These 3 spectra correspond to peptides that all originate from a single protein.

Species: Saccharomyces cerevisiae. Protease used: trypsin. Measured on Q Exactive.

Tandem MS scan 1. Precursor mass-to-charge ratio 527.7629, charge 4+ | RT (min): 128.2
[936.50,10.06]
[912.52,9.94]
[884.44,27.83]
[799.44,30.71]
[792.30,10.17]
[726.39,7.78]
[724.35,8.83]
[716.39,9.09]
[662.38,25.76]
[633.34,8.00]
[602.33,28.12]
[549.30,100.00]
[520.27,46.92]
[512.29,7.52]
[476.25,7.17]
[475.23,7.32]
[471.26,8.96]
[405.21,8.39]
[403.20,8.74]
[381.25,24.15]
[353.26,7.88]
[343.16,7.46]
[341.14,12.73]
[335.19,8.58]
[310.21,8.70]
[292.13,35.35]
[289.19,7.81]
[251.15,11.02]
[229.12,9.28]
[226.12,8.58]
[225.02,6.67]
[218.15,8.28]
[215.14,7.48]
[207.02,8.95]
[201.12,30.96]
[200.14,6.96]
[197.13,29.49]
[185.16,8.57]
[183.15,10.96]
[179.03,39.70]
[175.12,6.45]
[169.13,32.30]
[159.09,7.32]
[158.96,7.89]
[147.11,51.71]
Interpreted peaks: 147.11: y1; 218.15: y2; 289.19: y3; 549.30: y5; 662.38: y6; 799.44: y7; 912.52: y8; 602.33: y10(2+); 207.02: b2; 792.30: b7; 200.14: y2-H2O; 201.12: y2-NH3; 512.29: y9-NH3(2+); 179.03: a2; 229.12: internal ID; 251.15: internal IH; 292.13: internal YQ; 403.20: internal PYAA; 405.21: internal IYQ; 471.26: internal DNKI
First choice: GC(+45.99)DNKIDIYQIHIPYAAK [very high, 99%]

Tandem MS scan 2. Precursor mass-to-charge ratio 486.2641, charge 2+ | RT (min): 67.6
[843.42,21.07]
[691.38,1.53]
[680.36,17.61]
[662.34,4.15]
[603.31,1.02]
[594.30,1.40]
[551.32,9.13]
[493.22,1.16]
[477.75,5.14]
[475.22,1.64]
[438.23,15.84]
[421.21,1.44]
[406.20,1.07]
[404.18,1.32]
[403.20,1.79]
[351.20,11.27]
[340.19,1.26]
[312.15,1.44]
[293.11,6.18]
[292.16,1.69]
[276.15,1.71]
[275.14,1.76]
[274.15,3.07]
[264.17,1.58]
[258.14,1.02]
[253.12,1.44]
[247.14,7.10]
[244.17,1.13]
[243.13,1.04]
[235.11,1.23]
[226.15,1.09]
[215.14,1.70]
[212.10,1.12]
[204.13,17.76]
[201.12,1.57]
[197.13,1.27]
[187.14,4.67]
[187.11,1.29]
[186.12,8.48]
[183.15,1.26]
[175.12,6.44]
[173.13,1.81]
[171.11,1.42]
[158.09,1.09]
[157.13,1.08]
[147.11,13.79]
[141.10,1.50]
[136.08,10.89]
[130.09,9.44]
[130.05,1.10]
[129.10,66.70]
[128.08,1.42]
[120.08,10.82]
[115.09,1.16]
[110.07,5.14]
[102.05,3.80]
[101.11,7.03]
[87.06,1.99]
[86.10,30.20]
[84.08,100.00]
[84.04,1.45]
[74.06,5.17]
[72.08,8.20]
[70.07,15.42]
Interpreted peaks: 147.11: y1; 204.13: y2; 351.20: y3; 438.23: y4; 551.32: y5; 680.36: y6; 843.42: y7; 292.16: b2; 421.21: b3; 129.10: y1-H2O; 130.09: y1-NH3; 186.12: y2-H2O; 187.11: y2-NH3; 662.34: y6-H2O; 274.15: b2-H2O; 275.14: b2-NH3; 403.20: b3-H2O; 404.18: b3-NH3; 603.31: b5-H2O; 101.11: a1; 264.17: a2; 477.75: precursor-NH3(2+); 173.13: internal IS-CO; 201.12: internal IS; 215.14: internal EI-CO; 235.11: internal SF; 243.13: internal EI; 293.11: internal YE; 406.20: internal YEI; 493.22: internal YEIS; 84.04: immonium E-H2O; 84.08: immonium K-NH3; 86.10: immonium L/I; 102.05: immonium E; 120.08: immonium F; 136.08: immonium Y
First choice: KYEISFGK [very high, 99%]

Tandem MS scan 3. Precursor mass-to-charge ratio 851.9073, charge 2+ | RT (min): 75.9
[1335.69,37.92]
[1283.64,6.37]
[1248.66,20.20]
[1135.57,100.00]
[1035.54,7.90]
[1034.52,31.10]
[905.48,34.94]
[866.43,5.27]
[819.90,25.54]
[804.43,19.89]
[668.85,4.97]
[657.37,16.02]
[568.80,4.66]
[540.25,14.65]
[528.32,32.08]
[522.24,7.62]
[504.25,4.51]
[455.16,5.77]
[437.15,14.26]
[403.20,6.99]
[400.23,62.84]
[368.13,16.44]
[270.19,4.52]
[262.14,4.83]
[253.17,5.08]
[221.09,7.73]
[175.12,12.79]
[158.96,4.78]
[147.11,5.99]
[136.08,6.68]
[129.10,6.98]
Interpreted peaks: 175.12: y1; 400.23: y3; 528.32: y4; 657.37: y5; 804.43: y6; 905.48: y7; 1034.52: y8; 1135.57: y9; 1248.66: y10; 1335.69: y11; 221.09: b2; 368.13: b3; 455.16: b4; 437.15: b4-H2O; 504.25: b5-CH4SO; 819.90: precursor-CH4SO(2+); 136.08: immonium Y
First choice: YGM(+15.99)SITETFEKPQR [very high, 99%]

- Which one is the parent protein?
  DNA-directed RNA polymerase II subunit RPB2 (RPB2, P08518).

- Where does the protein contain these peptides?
  KYEISFGK (87-94), YGMSITETFEKPQR (866-879), GCDNKIDIYQIHIPYAAK (1184-1201).

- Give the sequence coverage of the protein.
  They cover 40 of 1224 residues (3%).